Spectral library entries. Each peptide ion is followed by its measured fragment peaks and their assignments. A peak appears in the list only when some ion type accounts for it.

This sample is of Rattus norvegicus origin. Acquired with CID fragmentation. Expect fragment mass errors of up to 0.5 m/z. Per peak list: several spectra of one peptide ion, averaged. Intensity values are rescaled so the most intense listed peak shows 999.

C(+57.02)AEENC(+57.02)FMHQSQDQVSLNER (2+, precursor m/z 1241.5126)
(418.2 64) (y3)
(531.4 60) (y4)
(618.4 433) (y5)
(619.4 58) (y5 13C)
(717.4 115) (y6)
(718.5 27) (y6 13C)
(747.3 59) (b6-NH3)
(827.5 135) (y7-H2O)
(828.5 254) (y7-NH3)
(829.5 51) (y7-NH3 13C)
(845.5 999) (y7)
(846.5 257) (y7 13C)
(940.0 83) (y15++)
(960.5 213) (y8)
(961.6 53) (y8 13C)
(997.2 396) (y16++)
(1061.7 238) (y17++)
(1071.6 47) (y9-NH3)
(1088.5 106) (y9)
(1089.5 37) (y9 13C)
(1126.1 99) (y18++)
(1151.3 47) (a9)
(1158.6 47) (y10-NH3)
(1161.4 70) (b9-H2O)
(1162.4 194) (b9-NH3)
(1163.4 65) (b9-NH3 13C)
(1175.6 706) (y10)
(1176.6 236) (y10 13C)
(1179.3 282) (b9)
(1180.3 118) (b9 13C)
(1285.6 142) (y11-H2O)
(1286.6 345) (y11-NH3)
(1287.6 121) (y11-NH3 13C)
(1290.4 188) (b10-NH3)
(1291.4 92) (b10-NH3 13C)
(1303.6 226) (y11)
(1304.6 82) (y11 13C)
(1307.4 256) (b10)
(1308.4 116) (b10 13C)
(1377.5 48) (b11-NH3)
(1394.5 53) (b11)
(1423.6 49) (y12-NH3)
(1440.6 600) (y12)
(1441.7 283) (y12 13C)
(1505.4 70) (b12-NH3)
(1506.4 27) (b12-NH3 13C)
(1522.4 74) (b12)
(1523.5 44) (b12 13C)
(1571.6 225) (y13)
(1619.6 130) (b13-H2O)
(1620.5 498) (b13-NH3)
(1621.6 238) (b13-NH3 13C)
(1637.5 479) (b13)
(1638.5 236) (b13 13C)
(1718.7 112) (y14)
(1719.8 72) (y14 13C)
(1748.5 63) (b14-NH3)
(1749.5 36) (b14-NH3 13C)
(1765.7 65) (b14)
(1766.6 48) (b14 13C)
(1846.6 44) (b15-H2O)
(1847.6 258) (b15-NH3)
(1848.7 138) (b15-NH3 13C)
(1864.7 225) (b15)
(1865.7 133) (b15 13C)
Chance of being right: 99%

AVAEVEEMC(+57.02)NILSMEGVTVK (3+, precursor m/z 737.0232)
(347.2 395) (y3)
(446.3 155) (y4)
(470.3 137) (b5)
(482.4 149) (y9++)
(503.3 509) (y5)
(504.4 146) (y5 13C)
(599.2 183) (b6)
(623.9 939) (b11++)
(632.4 497) (y6)
(633.4 146) (y6 13C)
(680.4 680) (b12++)
(714.7 304) (b13-H2O++)
(724.0 472) (b13++)
(763.4 337) (y7)
(764.4 127) (y7 13C)
(806.2 116) (y14++)
(850.4 999) (y8)
(851.4 361) (y8 13C)
(859.3 182) (b8)
(860.2 102) (b8 13C)
(870.6 206) (y15++)
(882.5 306) (b16++)
(920.1 136) (y16++)
(932.0 743) (b17++)
(963.4 866) (y9)
(964.5 359) (y9 13C)
(982.6 261) (b18++)
(984.5 106) (y17++)
(1019.3 136) (b9)
(1020.2 245) (y18++)
(1023.1 548) (b19-H2O++)
(1032.0 123) (b19++)
(1133.3 269) (b10)
(1134.3 130) (b10 13C)
(1246.4 463) (b11)
(1247.4 247) (b11 13C)
Chance of being right: 99%

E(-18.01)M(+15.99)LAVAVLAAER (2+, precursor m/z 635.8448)
(304.3 145) (y2)
(372.2 70) (b3)
(375.2 423) (y3)
(376.3 62) (y3 13C)
(443.2 257) (b4)
(444.3 60) (b4 13C)
(446.4 663) (y4)
(447.4 130) (y4 13C)
(514.2 61) (a5)
(542.2 721) (b5)
(543.2 129) (b5 13C)
(559.3 789) (y5)
(613.2 567) (b6)
(614.2 212) (b6 13C)
(626.8 126) (prec-H2O++)
(658.5 388) (y6)
(659.4 109) (y6 13C)
(712.2 492) (b7)
(729.5 999) (y7)
(730.4 350) (y7 13C)
(825.3 401) (b8)
(826.3 188) (b8 13C)
(828.5 170) (y8)
(829.6 94) (y8 13C)
(896.3 316) (b9)
(897.4 150) (b9 13C)
(967.4 148) (b10)
(968.3 70) (b10 13C)
Chance of being right: 99%

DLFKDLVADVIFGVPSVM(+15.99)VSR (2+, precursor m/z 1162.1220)
(791.4 999) (y7)
(792.5 269) (y7 13C)
(890.5 53) (y8)
(891.6 21) (y8 13C)
(901.5 91) (y17-H2O++)
(902.5 80) (b8)
(903.5 44) (b8 13C)
(947.5 171) (y9)
(948.6 56) (y9 13C)
(1094.6 122) (y10)
(1095.6 54) (y10 13C)
(1207.6 45) (y11)
(1208.6 23) (y11 13C)
(1229.6 76) (b11)
(1230.5 41) (b11 13C)
(1306.8 26) (y12)
(1376.7 98) (b12)
(1377.6 52) (b12 13C)
(1415.7 20) (b13-H2O)
(1416.5 14) (b13-H2O 13C)
(1421.8 21) (y13)
(1422.8 16) (y13 13C)
(1492.8 25) (y14)
(1493.8 16) (y14 13C)
(1816.0 33) (b17)
(1817.0 25) (b17 13C)
Chance of being right: 99%

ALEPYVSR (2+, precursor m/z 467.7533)
(185.0 194) (b2)
(262.2 107) (y2)
(311.3 26) (y5++)
(314.1 167) (b3)
(361.3 14) (y3)
(366.8 78) (y6-H2O++)
(375.8 180) (y6++)
(458.6 91) (prec-H2O++)
(621.4 999) (y5)
(622.4 140) (y5 13C)
(673.3 20) (b6)
(674.3 10) (b6 13C)
(750.4 380) (y6)
(751.4 64) (y6 13C)
Chance of being right: 99%